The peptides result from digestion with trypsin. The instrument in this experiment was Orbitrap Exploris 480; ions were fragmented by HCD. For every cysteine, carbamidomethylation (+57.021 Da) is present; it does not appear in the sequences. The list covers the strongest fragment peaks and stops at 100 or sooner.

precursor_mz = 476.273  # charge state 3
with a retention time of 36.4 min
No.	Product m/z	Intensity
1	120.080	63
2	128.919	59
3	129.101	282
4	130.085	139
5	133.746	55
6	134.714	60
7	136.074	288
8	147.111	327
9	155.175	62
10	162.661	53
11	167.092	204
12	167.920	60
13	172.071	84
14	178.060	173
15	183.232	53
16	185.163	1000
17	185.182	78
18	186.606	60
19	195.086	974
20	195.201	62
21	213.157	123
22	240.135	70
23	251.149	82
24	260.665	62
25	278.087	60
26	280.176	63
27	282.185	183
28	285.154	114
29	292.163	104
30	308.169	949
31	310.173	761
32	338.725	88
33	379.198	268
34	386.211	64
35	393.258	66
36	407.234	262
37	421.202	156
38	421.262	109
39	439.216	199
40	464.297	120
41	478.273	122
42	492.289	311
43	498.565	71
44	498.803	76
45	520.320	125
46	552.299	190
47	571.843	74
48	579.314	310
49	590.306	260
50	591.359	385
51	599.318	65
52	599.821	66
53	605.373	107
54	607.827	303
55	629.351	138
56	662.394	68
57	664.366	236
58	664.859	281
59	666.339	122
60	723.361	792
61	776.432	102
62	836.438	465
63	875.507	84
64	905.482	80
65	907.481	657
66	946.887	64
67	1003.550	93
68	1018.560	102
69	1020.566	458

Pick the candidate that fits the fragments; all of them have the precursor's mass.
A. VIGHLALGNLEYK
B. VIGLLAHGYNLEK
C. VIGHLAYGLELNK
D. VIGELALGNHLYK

A, that is, VIGHLALGNLEYK.

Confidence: 0.99
Fragment assignments:
y1: 147.111
y2: 310.173
y3: 439.216
y4: 552.299
y5: 666.339
y6: 723.361
y7: 836.438
y8: 907.481
y9: 1020.566
y10++: 579.314
y11++: 607.827
y12++: 664.366
b2: 213.157
b4: 407.234
b5: 520.320
b5++: 260.665
b6: 591.359
b9: 875.507
y1-H2O: 129.101
y1-NH3: 130.085
y2-H2O: 292.163
y3-H2O: 421.202
y9-NH3: 1003.550
y11-NH3++: 599.318
a2: 185.163
GH-CO internal: 167.092
GN internal: 172.071
GH internal: 195.086
HL internal: 251.149
LGN internal: 285.154
IGH internal: 308.169
immonium Y: 136.074
y11-NH3++ 13C: 599.821